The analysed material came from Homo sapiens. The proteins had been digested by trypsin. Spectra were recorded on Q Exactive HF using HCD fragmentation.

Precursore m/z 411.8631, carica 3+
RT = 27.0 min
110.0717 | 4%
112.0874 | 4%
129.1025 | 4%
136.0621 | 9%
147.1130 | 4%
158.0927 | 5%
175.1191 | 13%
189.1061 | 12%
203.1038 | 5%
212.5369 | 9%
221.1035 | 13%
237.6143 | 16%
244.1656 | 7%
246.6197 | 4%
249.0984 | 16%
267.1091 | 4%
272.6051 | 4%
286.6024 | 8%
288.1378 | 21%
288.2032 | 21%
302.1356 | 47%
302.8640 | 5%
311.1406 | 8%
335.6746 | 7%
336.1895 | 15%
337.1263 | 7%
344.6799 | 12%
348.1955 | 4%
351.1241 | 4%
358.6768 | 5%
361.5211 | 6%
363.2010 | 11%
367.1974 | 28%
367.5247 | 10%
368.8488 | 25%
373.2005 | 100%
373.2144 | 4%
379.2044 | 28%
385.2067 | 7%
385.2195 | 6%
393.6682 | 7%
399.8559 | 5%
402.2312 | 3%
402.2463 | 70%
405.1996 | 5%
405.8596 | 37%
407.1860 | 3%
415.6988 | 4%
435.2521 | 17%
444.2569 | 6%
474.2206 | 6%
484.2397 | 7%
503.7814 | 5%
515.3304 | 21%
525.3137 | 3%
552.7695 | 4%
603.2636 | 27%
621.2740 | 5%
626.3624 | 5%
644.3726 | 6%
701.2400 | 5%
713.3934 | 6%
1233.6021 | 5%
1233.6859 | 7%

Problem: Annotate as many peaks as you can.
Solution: 402.2463 [y3] | 405.8596 [p-H2O³⁺] | 379.2044 [p-H3PO4³⁺] | 368.8488 [y8³⁺] | 515.3304 [y4] | 288.2032 [y2] | 435.2521 [y7-H3PO4²⁺] | 249.0984 [b2-H2O] | 175.1191 [y1] | 311.1406 [b5-H3PO4²⁺] | 286.6024 [b4-H2O²⁺] | 484.2397 [y7²⁺] | 385.2195 [y3-NH3] | 713.3934 [y6-H3PO4] | 644.3726 [y5] | 503.7814 [y8-H3PO4²⁺] | 203.1038 [b3-H2O²⁺] | 701.2400 [b5-H2O] | 158.0927 [y1-NH3] | 626.3624 [y5-H2O] | 405.1996 [b3-H2O] | 621.2740 [b5-H3PO4] | 267.1091 [b2] | 110.0717 [imm. H] | 246.6197 [b4-H3PO4²⁺] | 552.7695 [y8²⁺] | 351.1241 [b5-H2O²⁺] | 112.0874 [imm. R-NH3]

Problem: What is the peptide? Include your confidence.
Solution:
* EHRS(+79.97)ELNLR (99%)